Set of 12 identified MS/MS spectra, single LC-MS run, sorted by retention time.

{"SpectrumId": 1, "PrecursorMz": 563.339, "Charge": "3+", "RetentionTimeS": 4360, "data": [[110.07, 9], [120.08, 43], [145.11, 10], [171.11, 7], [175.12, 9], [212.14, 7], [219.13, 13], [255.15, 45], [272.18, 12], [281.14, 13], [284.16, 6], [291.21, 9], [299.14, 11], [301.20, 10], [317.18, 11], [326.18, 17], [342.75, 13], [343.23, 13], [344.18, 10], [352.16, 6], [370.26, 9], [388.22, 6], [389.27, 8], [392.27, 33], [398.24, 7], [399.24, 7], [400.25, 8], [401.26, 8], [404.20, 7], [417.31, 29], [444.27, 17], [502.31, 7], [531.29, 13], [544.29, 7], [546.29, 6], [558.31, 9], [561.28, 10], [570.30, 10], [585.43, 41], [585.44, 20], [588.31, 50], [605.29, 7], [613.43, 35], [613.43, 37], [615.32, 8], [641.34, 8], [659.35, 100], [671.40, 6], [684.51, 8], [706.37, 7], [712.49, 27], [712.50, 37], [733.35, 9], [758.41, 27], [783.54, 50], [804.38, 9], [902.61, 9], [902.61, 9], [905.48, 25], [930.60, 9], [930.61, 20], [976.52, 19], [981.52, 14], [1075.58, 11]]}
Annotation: Imm-F at 120.08, internal VA at 171.11, y2-NH3 at 255.15, y2 at 272.18, y3-NH3 at 326.18, b5^2 at 392.27, b1 at 417.31, y5 at 531.29, y6-H2O at 570.30, a3 at 585.43, y6 at 588.31, b3 at 613.43, y7-H2O at 641.34, y7 at 659.35, a4 at 684.51, b4 at 712.50, y8 at 758.41, b5 at 783.54, a6 at 902.61, y9 at 905.48, b6 at 930.60, y10 at 976.52, y11 at 1075.58
Candidate: [+144.1021]-K[+144.1021]PVVAFVAGSTAPR - high, 99%
Monoisotopic mass: 1687.0025 Da
Precursor neutral mass: 1686.995 Da

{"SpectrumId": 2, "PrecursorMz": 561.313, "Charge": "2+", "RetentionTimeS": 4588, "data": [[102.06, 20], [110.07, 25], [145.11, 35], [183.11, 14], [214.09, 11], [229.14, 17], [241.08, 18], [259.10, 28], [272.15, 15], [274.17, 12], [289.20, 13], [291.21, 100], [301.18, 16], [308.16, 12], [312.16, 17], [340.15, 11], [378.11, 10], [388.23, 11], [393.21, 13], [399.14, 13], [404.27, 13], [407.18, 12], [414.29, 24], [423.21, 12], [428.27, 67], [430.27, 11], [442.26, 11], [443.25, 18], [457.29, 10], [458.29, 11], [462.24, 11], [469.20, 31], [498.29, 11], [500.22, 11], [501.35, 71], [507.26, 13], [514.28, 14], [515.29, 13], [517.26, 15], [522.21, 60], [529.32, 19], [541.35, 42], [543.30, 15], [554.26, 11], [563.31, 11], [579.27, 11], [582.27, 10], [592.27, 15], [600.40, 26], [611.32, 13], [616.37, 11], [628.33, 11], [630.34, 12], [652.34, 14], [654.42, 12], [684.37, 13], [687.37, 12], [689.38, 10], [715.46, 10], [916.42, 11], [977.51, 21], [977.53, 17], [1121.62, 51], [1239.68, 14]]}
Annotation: y1 at 291.21, b2 at 407.18, y3 at 501.35, b3 at 522.21, y5 at 715.46, precursor at 1121.62
Candidate: [+144.1021]-MMDVPLK[+144.1021] - fairly high, 95%
Monoisotopic mass: 1120.6228 Da
Precursor neutral mass: 1120.611 Da

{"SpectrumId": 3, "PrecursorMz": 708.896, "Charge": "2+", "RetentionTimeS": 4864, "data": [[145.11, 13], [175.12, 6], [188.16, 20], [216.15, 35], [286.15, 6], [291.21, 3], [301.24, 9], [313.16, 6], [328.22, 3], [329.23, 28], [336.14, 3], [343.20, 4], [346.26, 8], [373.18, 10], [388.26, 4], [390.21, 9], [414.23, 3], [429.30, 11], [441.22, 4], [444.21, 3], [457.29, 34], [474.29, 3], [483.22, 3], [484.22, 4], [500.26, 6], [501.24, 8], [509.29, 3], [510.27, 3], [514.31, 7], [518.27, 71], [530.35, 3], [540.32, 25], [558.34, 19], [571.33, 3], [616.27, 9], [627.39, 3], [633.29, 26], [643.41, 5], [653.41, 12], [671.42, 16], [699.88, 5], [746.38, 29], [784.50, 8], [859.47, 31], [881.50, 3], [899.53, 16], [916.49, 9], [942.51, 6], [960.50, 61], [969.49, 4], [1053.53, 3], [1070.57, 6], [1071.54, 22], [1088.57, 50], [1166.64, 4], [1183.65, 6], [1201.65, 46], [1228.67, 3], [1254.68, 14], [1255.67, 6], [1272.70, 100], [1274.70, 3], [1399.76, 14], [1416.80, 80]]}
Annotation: y1 at 175.12, b1 at 216.15, y2-NH3 at 286.15, a2 at 301.24, b2 at 329.23, y3-NH3 at 373.18, y3 at 390.21, a3 at 429.30, internal IDQS at 444.21, b3 at 457.29, y4-H2O at 500.26, y4-NH3 at 501.24, y4 at 518.27, b4-H2O at 540.32, b4 at 558.34, y5-NH3 at 616.27, y5 at 633.29, b5-H2O at 653.41, b5 at 671.42, y6 at 746.38, b6 at 784.50, y7 at 859.47, b7 at 899.53, y8-H2O at 942.51, y8 at 960.50, y9-NH3 at 1071.54, y9 at 1088.57, y10-H2O at 1183.65, y10 at 1201.65, precursor at 1416.80
Candidate: [+144.1021]-ALQTLIDQSQR - high, 99%
Monoisotopic mass: 1415.7854 Da
Precursor neutral mass: 1415.777 Da

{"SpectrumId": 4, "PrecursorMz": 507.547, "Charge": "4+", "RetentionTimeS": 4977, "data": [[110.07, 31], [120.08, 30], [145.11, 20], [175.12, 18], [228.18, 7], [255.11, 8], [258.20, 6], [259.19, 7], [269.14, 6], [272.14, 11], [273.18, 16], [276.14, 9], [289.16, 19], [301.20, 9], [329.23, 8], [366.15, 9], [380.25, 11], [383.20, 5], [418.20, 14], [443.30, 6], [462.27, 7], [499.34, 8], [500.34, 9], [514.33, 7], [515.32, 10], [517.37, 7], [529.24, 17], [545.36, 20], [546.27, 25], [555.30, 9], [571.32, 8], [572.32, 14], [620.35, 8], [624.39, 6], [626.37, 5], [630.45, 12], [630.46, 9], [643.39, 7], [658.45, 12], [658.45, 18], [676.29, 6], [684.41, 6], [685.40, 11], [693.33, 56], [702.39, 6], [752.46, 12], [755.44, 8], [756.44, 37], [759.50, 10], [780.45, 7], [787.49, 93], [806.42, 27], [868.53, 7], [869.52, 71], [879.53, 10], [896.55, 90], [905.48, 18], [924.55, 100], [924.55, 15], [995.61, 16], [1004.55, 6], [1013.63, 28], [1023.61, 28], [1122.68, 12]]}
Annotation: Imm-H at 110.07, Imm-F at 120.08, y1 at 175.12, y2-NH3 at 272.14, y2 at 289.16, y3 at 418.20, a2 at 517.37, y4-NH3 at 529.24, b2 at 545.36, y4 at 546.27, a3 at 630.45, b3 at 658.45, y5 at 693.33, b4 at 787.49, y6 at 806.42, a5 at 896.55, y7 at 905.48, b5 at 924.55, y8 at 1004.55, b6 at 1023.61, b7 at 1122.68
Candidate: [+144.1021]-QK[+144.1021]IEHVVVIFQENR - high, 99%
Monoisotopic mass: 2026.1567 Da
Precursor neutral mass: 2026.159 Da

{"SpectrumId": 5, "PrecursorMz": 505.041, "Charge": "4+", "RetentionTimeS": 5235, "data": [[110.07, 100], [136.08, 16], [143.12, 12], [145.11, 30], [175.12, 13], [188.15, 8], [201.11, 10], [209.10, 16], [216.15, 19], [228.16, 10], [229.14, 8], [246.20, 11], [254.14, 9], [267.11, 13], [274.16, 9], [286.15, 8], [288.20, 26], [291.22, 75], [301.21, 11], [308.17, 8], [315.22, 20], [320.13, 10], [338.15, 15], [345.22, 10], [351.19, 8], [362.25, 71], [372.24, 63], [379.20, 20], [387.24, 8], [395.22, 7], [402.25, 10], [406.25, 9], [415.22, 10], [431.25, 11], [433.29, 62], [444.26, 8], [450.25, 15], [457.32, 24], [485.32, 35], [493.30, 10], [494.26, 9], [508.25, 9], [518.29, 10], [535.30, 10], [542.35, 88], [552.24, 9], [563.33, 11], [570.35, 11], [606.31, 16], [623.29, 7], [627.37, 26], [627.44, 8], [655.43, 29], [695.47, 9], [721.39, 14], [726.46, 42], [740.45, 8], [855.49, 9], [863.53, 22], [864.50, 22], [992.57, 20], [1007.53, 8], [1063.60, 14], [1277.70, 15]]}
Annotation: Imm-H at 110.07, whole tag at 145.11, a1 at 188.15, internal AH at 209.10, b1 at 216.15, y1 at 291.22, b2 at 315.22, internal AHE-H2O at 320.13, internal AHE at 338.15, y2-NH3 at 345.22, y2 at 362.25, b3 at 372.24, y3 at 433.29, b4 at 485.32, b5 at 542.35, y4 at 570.35, y5 at 627.37, b6 at 655.43, b7 at 726.46, y6 at 740.45, y7 at 855.49, b8 at 863.53, b9 at 992.57, b10 at 1063.60, b12 at 1277.70
Candidate: [+144.1021]-AVGLGIAHEAVDIGHAAK[+144.1021] - high, 99%
Monoisotopic mass: 2016.1360 Da
Precursor neutral mass: 2016.135 Da

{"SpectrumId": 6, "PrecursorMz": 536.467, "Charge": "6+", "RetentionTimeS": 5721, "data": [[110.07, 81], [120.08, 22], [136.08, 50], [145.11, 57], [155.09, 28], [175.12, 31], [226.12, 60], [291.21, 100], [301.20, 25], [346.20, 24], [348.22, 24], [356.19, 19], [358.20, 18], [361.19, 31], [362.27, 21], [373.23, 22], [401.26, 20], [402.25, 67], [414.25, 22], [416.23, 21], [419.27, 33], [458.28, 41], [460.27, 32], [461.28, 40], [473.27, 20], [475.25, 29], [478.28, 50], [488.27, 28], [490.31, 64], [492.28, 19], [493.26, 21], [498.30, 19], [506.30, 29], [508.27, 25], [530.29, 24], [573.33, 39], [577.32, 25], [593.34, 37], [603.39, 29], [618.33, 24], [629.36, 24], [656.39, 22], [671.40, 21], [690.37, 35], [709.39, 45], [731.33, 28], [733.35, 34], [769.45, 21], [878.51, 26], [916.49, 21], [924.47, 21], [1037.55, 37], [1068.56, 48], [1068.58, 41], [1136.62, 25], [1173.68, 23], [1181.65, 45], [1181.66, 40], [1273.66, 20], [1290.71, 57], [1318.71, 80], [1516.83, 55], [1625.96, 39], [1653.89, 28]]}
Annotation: Imm-H at 110.07, Imm-Y at 136.08, y1 at 291.21, y2-NH3 at 402.25, y2 at 419.27, b10^3 at 473.27, internal QLHV at 478.28, y3 at 490.31, y4 at 603.39, b10^2 at 709.39, b14-H2O^2 at 916.49, b7 at 1068.56, b8 at 1181.65, y10-NH3 at 1290.71, b9 at 1318.71, b11 at 1516.83, b12 at 1653.89
Candidate: [+144.1021]-HGAK[+144.1021]EEQLHVVHVPGAYEMPLIAQK[+144.1021] - fairly high, 90%
Monoisotopic mass: 3212.7494 Da
Precursor neutral mass: 3212.758 Da

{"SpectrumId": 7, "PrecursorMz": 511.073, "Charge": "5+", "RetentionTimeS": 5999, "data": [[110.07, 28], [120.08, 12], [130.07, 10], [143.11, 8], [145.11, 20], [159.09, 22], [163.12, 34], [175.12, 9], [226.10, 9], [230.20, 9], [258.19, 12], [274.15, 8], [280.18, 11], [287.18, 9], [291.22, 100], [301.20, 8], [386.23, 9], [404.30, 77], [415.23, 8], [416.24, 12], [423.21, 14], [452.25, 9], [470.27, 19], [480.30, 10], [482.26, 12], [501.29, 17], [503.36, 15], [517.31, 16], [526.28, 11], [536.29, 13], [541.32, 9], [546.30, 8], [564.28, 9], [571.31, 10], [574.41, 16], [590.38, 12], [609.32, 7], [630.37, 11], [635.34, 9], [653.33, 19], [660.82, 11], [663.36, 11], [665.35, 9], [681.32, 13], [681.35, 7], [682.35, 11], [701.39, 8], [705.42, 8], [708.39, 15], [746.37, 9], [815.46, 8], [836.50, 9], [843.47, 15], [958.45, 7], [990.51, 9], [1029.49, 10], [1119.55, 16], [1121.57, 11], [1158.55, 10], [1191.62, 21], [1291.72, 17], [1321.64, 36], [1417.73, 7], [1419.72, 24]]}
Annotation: Imm-H at 110.07, whole tag at 145.11, Imm-W at 159.09, a1 at 230.20, b1 at 258.19, y3-NH3^2 at 287.18, y1 at 291.22, y2 at 404.30, b3 at 470.27, internal PDTHL at 564.28, b4 at 571.31, y3 at 590.38, y11-H2O^2 at 665.35, b5 at 708.39, y5-H2O at 815.46
Candidate: [+144.1021]-IPDTHLVM[+15.9949]HGSSSVPQDWLK[+144.1021] - fairly high, 90%
Monoisotopic mass: 2550.3144 Da
Precursor neutral mass: 2550.329 Da

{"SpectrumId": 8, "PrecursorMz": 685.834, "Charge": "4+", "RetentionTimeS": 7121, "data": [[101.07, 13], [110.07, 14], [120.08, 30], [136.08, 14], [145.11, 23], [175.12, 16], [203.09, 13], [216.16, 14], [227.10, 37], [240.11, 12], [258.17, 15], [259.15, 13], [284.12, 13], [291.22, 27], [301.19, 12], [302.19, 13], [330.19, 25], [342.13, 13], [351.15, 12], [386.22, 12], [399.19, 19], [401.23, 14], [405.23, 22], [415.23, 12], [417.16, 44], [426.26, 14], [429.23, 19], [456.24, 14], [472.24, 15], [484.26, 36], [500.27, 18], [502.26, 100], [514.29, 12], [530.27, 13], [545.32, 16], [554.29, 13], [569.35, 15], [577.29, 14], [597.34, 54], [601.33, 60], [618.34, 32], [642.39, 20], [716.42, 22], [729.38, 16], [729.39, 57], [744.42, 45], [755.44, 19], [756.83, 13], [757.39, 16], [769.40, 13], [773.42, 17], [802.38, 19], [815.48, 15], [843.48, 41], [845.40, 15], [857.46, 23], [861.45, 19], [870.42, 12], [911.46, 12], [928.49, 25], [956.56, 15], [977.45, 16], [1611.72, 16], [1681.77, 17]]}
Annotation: Imm-F at 120.08, y1 at 175.12, y3 at 405.23, b3-H2O at 484.26, b3 at 502.26, b4 at 601.33, b5 at 729.39, b6 at 857.46, y8 at 861.45, b7-NH3 at 911.46, b7 at 928.49, y16 at 1681.77
Candidate: [+144.1021]-LEDVQQAMAVEFGSDDAGRGDMVR - fairly high, 90%
Monoisotopic mass: 2739.2714 Da
Precursor neutral mass: 2739.307 Da

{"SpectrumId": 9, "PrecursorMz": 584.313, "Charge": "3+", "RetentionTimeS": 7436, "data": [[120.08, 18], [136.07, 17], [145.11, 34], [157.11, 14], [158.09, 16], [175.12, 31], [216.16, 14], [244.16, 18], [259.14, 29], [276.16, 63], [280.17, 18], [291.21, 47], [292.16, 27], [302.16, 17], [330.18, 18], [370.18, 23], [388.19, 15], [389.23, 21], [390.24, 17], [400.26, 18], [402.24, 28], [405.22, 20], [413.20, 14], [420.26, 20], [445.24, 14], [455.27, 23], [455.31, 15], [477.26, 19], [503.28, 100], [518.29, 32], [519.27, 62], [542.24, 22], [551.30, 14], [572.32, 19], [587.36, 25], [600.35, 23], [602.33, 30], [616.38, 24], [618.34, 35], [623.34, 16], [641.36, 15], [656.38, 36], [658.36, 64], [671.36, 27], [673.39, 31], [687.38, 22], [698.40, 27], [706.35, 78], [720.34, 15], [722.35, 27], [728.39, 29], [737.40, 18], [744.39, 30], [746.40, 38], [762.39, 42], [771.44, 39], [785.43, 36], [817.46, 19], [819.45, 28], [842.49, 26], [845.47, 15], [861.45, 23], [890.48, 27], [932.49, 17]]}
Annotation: whole tag at 145.11, y1-NH3 at 158.09, y1 at 175.12, y2-NH3 at 259.14, y2 at 276.16, b2 at 405.22, y4 at 518.29, b3 at 519.27, b4 at 618.34, y6 at 706.35, b6-H2O at 744.39, b6 at 762.39, y7 at 819.45, b7 at 861.45, y8 at 890.48, b8 at 932.49
Candidate: [+144.1021]-M[+15.9949]INVSGVALGMIETR - fairly high, 95%
Monoisotopic mass: 1749.9239 Da
Precursor neutral mass: 1749.917 Da

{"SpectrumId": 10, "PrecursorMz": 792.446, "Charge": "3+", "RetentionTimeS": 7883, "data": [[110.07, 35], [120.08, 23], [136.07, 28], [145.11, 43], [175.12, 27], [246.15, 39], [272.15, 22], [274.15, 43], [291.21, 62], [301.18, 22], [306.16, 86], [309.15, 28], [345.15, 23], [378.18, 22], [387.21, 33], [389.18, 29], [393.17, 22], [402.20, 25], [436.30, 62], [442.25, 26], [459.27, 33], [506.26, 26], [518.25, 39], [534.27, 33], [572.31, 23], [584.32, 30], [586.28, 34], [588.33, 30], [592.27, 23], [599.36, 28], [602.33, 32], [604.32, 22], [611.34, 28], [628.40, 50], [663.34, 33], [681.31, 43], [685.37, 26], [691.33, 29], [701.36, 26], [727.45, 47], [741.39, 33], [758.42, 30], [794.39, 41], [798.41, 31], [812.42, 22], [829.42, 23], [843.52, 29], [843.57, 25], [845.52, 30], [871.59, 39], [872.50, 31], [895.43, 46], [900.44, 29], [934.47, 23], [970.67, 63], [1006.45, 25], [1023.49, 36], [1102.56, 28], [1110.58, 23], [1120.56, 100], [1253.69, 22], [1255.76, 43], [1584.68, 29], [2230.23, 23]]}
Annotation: y1 at 175.12, y2 at 306.16, y6-NH3^2 at 389.18, b5^2 at 436.30, y4 at 518.25, b9^2 at 628.40, y5 at 681.31, y6 at 794.39, b5 at 871.59, y7 at 895.43, b6 at 970.67, y8-NH3 at 1006.45, y8 at 1023.49, y9-H2O at 1102.56, y9 at 1120.56
Candidate: [+144.1021]-LVK[+144.1021]LEVIGDPQTLYPDMR - high, 99%
Monoisotopic mass: 2374.3174 Da
Precursor neutral mass: 2374.316 Da

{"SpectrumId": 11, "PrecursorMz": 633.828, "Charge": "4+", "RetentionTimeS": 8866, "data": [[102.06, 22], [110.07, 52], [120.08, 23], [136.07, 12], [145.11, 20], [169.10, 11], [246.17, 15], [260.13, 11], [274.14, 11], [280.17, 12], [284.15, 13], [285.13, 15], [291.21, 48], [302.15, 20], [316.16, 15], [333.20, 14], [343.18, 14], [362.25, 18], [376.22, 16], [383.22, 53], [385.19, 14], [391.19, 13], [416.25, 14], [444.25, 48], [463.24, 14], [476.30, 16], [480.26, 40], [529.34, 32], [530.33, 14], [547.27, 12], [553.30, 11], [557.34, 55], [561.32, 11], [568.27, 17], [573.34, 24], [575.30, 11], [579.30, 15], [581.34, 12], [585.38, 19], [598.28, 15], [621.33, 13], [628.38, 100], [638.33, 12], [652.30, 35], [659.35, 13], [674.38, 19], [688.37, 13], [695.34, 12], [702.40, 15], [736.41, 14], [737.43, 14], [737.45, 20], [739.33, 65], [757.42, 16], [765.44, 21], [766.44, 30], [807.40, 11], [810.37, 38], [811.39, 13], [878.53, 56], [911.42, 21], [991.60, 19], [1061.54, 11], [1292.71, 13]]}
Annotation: Imm-E at 102.06, Imm-H at 110.07, Imm-F at 120.08, whole tag at 145.11, y3-NH3 at 316.16, b6^2 at 383.22, y4 at 480.26, a4 at 529.34, b4 at 557.34, b10-H2O^2 at 573.34, b5 at 628.38, y6 at 652.30, y7 at 739.33, b6 at 765.44, y8 at 810.37, b7 at 878.53, y9 at 911.42, b8 at 991.60, b11 at 1292.71
Candidate: [+144.1021]-ELGIAHLLATEAEETASGDFTGR - high, 99%
Monoisotopic mass: 2531.2625 Da
Precursor neutral mass: 2531.283 Da

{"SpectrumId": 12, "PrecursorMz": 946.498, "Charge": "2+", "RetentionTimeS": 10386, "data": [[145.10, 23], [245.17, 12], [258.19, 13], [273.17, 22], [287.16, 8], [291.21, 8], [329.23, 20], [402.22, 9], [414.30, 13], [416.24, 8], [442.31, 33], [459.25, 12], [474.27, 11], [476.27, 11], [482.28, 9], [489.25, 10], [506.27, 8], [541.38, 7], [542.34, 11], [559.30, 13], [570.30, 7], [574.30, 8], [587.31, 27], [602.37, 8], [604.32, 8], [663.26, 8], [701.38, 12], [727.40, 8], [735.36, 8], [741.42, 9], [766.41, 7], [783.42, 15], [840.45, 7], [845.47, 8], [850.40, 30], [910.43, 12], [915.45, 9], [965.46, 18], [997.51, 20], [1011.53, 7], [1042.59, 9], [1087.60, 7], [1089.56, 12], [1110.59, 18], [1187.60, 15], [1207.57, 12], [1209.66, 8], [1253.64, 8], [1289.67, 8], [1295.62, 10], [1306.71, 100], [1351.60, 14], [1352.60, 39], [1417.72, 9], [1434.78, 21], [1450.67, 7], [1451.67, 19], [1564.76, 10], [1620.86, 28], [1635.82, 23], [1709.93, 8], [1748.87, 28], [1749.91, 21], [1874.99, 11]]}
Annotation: b1 at 258.19, b2 at 329.23, b3 at 442.31, b4 at 541.38, y6 at 701.38, y7 at 850.40, b9 at 1042.59, y12 at 1351.60, y13 at 1450.67
Candidate: [+144.1021]-IALVGSLEDC[+45.9877]VEGLQR - fairly high, 90%
Monoisotopic mass: 1890.9665 Da
Precursor neutral mass: 1890.981 Da

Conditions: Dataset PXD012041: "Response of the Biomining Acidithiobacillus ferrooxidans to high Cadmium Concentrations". The sample comes from Acidithiobacillus ferrooxidans ATCC 53993. Sample conditions: strain: ATCC 53993; material: cells; itraq mix: control (114), adapted to 100 mM CdSO4 (115), 60 min shock in 75 mM CdSO4 (116). Digest: trypsin. The instrument in this experiment was TripleTOF 5600.